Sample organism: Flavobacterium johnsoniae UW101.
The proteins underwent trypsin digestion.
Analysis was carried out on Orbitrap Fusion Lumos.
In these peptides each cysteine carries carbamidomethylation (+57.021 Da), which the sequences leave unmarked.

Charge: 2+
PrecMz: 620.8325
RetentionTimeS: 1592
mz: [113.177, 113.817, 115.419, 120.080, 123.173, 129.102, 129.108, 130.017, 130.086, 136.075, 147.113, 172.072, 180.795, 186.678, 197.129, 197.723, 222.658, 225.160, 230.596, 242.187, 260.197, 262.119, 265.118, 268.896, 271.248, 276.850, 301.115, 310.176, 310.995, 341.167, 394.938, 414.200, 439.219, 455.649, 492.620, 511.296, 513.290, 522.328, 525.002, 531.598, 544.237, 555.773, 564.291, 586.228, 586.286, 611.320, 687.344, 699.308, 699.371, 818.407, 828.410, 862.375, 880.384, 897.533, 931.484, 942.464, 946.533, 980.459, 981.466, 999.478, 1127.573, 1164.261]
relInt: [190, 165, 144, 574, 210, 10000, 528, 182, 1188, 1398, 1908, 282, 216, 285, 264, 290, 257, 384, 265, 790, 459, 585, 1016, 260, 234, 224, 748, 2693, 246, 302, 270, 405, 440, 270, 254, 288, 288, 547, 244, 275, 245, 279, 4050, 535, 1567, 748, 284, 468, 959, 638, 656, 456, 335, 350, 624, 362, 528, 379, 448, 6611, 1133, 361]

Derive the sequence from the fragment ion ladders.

Precursor m/z 620.8325, charge 2+, neutral mass 1239.650 Da.

y series read C-terminus first; origin at water plus a proton (19.018):
y1 147.113: +128.095 = K
y2 310.176: +163.063 = Y
y3 439.219: +129.043 = E
y4 586.286: +147.067 = F
y5 699.371: +113.085 = L/I
y6 828.410: +129.039 = E
y7 942.464: +114.054 = N
y8 999.478: +57.014 = G
y9 1127.573: +128.095 = K
Gap between the last y ion and the whole peptide (MH+): 113.08 = L/I

b series, read from the N-terminus, starting from a proton (1.007):
b2 242.187: +241.180 = maybe K + L/I; order not shown
b 931.484: +689.297 = a gap (residues unknown)
How far from the last b ion to MH+ minus water? 291.16 = maybe K + Y; order not shown

IKGNEIFEYK is the matched peptide, and its calculated mass is 1239.650 Da. Caveat: nothing in these steps tells L from I.

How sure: secure, 99%
Peak annotations: 120.080 = imm(F), 129.102 = y1-H2O+, 130.086 = y1-NH3+, 136.075 = imm(Y), 147.113 = y1+, 172.072 = internal GN, 225.160 = b2-NH3+, 242.187 = b2+, 301.115 = internal GNE, 310.176 = y2+, 414.200 = internal GNEI, 439.219 = y3+, 555.773 = y9-NH3++, 564.291 = y9++, 586.286 = y4+, 699.371 = y5+, 828.410 = y6+, 931.484 = b8+, 942.464 = y7+, 981.466 = y8-H2O+, 999.478 = y8+, 1127.573 = y9+